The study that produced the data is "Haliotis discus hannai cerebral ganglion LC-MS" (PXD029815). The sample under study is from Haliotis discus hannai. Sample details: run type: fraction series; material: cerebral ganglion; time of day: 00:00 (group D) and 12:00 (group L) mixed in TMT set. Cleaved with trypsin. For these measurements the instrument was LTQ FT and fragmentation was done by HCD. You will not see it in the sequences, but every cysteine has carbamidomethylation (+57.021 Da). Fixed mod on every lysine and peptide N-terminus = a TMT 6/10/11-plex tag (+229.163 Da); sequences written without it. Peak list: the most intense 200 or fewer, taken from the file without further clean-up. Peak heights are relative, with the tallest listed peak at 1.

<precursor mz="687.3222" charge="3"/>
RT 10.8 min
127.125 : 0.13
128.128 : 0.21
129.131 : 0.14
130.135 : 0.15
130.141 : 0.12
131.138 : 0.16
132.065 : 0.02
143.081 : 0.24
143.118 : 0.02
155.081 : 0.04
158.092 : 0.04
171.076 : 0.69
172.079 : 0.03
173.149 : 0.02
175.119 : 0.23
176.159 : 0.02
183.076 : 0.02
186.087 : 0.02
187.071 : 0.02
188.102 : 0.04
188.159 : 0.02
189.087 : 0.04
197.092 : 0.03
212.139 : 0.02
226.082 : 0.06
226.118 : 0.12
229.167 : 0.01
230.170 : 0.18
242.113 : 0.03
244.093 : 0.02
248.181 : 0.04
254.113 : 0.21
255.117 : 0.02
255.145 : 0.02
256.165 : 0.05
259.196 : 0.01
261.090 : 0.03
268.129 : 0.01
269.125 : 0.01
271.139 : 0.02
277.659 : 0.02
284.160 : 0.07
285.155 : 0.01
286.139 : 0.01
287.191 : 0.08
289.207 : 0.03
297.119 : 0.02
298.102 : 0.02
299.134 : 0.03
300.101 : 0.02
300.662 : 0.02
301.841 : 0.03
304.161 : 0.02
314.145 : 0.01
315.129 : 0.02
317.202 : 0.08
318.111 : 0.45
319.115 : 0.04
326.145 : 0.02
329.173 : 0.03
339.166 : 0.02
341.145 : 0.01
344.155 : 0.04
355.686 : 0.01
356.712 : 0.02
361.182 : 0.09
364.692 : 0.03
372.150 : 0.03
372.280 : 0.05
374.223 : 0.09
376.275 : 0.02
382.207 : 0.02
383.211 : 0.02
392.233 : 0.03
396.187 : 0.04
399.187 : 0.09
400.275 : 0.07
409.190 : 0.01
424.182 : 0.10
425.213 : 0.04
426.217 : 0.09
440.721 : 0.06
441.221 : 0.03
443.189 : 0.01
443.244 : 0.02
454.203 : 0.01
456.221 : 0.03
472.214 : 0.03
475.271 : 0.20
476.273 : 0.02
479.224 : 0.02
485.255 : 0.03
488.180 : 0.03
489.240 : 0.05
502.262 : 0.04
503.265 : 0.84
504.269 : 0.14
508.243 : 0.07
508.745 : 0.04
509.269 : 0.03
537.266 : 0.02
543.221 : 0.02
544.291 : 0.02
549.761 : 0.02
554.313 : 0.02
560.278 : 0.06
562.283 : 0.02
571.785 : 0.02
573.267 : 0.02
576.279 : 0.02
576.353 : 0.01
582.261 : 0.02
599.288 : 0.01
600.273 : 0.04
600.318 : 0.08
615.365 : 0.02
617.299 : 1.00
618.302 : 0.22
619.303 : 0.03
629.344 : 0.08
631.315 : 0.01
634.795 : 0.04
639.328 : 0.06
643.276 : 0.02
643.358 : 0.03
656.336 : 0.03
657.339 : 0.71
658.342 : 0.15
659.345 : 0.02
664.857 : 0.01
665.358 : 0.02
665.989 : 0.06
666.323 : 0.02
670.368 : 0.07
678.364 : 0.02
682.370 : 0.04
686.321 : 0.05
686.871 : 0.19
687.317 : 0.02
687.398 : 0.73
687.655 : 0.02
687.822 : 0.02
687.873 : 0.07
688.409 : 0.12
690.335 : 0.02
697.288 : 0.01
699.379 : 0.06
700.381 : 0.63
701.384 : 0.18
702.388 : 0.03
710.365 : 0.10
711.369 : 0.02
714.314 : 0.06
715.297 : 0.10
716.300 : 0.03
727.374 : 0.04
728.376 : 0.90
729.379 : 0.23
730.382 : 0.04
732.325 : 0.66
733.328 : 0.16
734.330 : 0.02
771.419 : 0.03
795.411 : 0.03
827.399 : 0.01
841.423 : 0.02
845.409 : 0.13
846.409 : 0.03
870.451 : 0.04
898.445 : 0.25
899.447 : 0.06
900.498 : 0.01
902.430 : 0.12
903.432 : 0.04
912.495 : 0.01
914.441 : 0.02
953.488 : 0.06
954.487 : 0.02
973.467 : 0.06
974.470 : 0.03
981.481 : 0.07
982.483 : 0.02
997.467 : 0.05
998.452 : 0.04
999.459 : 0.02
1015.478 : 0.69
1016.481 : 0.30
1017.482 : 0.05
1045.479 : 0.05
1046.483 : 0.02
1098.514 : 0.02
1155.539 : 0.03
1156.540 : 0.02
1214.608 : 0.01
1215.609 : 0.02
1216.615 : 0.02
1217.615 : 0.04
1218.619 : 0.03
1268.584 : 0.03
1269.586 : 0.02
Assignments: 617.299: y(6) | 728.376: b(6) | 503.265: b(3) | 657.339: b(5) | 171.076: internal P(ox)G | 1015.478: y(10) | 732.325: y(7) | 700.381: a(6) | 318.111: internal P(ox)GM(ox) | 1016.481: y(10) isotope | 898.445: b(8) | 143.081: internal P(ox)G-28 | 175.119: y(1) | 729.379: b(6) isotope | 618.302: y(6) isotope | 128.128: reporter ion | 475.271: a(3) | 230.170: intact tag | 701.384: a(6) isotope | 733.328: y(7) isotope | 131.138: reporter ion | 130.135: reporter ion | 658.342: b(5) isotope | 129.131: reporter ion | 504.269: b(3) isotope | 127.125: reporter ion | 845.409: y(8) | 130.141: reporter ion | 902.430: y(9) | 226.118: internal PGA | 715.297: y(7)-17 | 710.365: b(6)-18 | 374.223: b(2) | 399.187: internal P(ox)GLD | 361.182: y(3) | 600.318: b(4) | 317.202: b(1) | 629.344: a(5) | 508.243: y(10)^2 | 284.160: internal P(ox)GL | 981.481: b(9)-64 | 899.447: b(8) isotope | 639.328: b(5)-18 | 714.314: y(7)-18 | 560.278: y(5) | 665.989: p-64^3 | 997.467: y(10)-18 | 1017.482: a(9) | 489.240: y(4) | 1045.479: b(9) | 870.451: a(8) | 155.081: internal PG | 396.187: internal PGAP(ox)G | 344.155: y(3)-17 | 998.452: y(10)-17 | 158.092: y(1)-17 | 600.273: y(6)-17 | 319.115: internal P(ox)GM(ox) isotope | 730.382: b(6) 2nd isotope | 903.432: y(9) isotope | 508.745: y(10)^2 isotope | 472.214: y(4)-17 | 488.180: internal P(ox)GM(ox)P(ox)G | 846.409: y(8) isotope | 242.113: internal GAP(ox) | 289.207: a(1) | 1155.539: y(12)-64 | 172.079: internal P(ox)G isotope | 1268.584: y(13)-64 | 702.388: a(6) 2nd isotope | 372.150: internal DGAQ | 485.255: b(3)-18 | 299.134: internal GAP(ox)G | 716.300: y(7)-17 isotope | 619.303: y(6) 2nd isotope | 261.090: internal M(ox)P(ox) | 187.071: internal GE | 476.273: a(3) isotope | 666.323: p-64^3 isotope | 659.345: b(5) 2nd isotope | 711.369: b(6)-18 isotope | 734.330: y(7) 2nd isotope | 1046.483: b(9) isotope | 315.129: internal QGE | 186.087: internal QG | 841.423: b(7) | 339.166: internal PGAP(ox) | 687.317: p^3 | 982.483: b(9)-64 isotope | 1156.540: y(12)-64 isotope | 687.655: p^3 isotope | 297.119: internal QGE-18 | 1098.514: y(11)-64 | 543.221: internal PGAP(ox)GM(ox) | 999.459: y(10)-17 isotope | 304.161: y(2) | 244.093: internal DGA | 1269.586: y(13)-64 isotope | 827.399: y(8)-18 | 599.288: y(6)-18 | 341.145: internal GEPG | 286.139: internal GLD | 314.145: internal GAQG
Call: SGEPGAP(ox)GM(ox)P(ox)GLDGAQGER 75%; alternatively another sequence or form 25%
Neutral mass: 2058.945 Da